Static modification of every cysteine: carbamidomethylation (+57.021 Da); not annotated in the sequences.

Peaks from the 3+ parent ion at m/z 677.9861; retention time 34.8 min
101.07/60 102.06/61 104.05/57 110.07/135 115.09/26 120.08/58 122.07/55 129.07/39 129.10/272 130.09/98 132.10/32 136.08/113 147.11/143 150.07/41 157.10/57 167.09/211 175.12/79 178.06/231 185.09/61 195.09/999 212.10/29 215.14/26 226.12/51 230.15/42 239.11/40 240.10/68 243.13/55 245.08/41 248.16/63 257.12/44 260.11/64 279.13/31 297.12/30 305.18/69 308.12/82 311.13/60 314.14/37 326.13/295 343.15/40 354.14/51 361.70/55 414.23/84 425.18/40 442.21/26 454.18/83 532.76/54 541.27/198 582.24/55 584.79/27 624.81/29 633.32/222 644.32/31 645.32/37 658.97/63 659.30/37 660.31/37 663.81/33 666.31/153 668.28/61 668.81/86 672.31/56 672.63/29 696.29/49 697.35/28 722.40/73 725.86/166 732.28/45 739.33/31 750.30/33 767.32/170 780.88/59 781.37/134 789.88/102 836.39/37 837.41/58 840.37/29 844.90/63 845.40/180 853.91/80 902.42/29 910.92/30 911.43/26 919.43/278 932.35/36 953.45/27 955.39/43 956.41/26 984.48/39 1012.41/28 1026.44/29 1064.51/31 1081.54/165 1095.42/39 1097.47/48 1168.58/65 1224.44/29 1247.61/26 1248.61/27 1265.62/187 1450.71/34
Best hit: GHMQQGGAPSPFDRNFGTK
Confidence in the match: confident
Molecular formula: C87H130N28O27S
Bond coverage: 15 of 18
Organism: Homo sapiens
Measured neutral mass: 2030.936 Da
Assigned peaks:
* 101.07 = imm(Q)
* 104.05 = imm(M)
* 110.07 = imm(H)
* 120.08 = imm(F)
* 129.07 = internal-GA
* 129.10 = y1-18
* 130.09 = y1-17
* 147.11 = y1
* 157.10 = internal-PS-28
* 167.09 = a2
* 185.09 = internal-PS
* 195.09 = b2
* 226.12 = internal-GAP
* 230.15 = y2-18
* 248.16 = y2
* 257.12 = internal-QQ
* 260.11 = internal-MQ
* 305.18 = y3
* 308.12 = b3-18
* 311.13 = b6-18(2+)
* 314.14 = internal-QQG
* 326.13 = b3
* 361.70 = y6(2+)
* 454.18 = b4
* 532.76 = y9-17(2+)
* 541.27 = y9(2+)
* 582.24 = b5
* 584.79 = y10(2+)
* 633.32 = y11(2+)
* 658.97 = y18(3+)
* 672.31 = precursor-17(3+)
* 696.29 = b7
* 722.40 = y6
* 725.86 = y14(2+)
* 739.33 = a8
* 750.30 = b8-17
* 767.32 = b8
* 780.88 = y15-18(2+)
* 781.37 = y15-17(2+)
* 789.88 = y15(2+)
* 837.41 = y7
* 844.90 = y16-18(2+)
* 845.40 = y16-17(2+)
* 853.91 = y16(2+)
* 910.92 = y17-17(2+)
* 919.43 = y17(2+)
* 984.48 = y8
* 1064.51 = y9-17
* 1081.54 = y9
* 1168.58 = y10
* 1247.61 = y11-18
* 1248.61 = y11-18 iso1
* 1265.62 = y11
* 1450.71 = y14

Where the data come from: The sample was prepared from Homo sapiens. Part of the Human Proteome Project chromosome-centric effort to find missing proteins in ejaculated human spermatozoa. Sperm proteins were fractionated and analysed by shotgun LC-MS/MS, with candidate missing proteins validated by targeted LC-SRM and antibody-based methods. Sample conditions: material: ejaculated spermatozoa. The fragments were produced by HCD.